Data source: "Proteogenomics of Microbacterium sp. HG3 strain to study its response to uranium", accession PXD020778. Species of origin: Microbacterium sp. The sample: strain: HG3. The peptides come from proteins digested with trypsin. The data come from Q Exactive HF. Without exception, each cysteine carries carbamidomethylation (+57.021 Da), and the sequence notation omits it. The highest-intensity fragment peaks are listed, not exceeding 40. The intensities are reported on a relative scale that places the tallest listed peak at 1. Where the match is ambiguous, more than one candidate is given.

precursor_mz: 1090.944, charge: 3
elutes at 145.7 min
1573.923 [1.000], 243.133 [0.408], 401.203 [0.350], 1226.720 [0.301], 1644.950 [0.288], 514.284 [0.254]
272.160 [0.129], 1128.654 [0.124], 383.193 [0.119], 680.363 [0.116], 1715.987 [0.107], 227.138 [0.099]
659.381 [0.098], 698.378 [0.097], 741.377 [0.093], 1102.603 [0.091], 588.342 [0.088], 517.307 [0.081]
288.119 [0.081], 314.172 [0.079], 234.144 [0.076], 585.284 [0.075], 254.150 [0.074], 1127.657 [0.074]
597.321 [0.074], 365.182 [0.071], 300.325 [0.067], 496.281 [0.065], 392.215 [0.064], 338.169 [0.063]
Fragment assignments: 1573.923 y15, 243.133 int. LE, 401.203 b4, 1226.720 y12, 1644.950 y16, 514.284 b5, 272.160 b3, 383.193 b4-H2O, 1715.987 y17, 659.381 y7, 698.378 b7-H2O, 588.342 y6, 517.307 y5, 314.172 int. ALE, 254.150 b3-H2O, 1127.657 y11, 597.321 b6-H2O, 496.281 b5-H2O
Ranking:
1. SALELTTVADLEAAGLAAPHIVQNILAASALAR (prob. 90%)
Modified residues: none
Elemental formula: C144H244N40O46
Theoretical neutral mass: 3269.7983 Da
Cleavages seen: 11 of 32
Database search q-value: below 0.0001
Precursor neutral mass: 3269.810 Da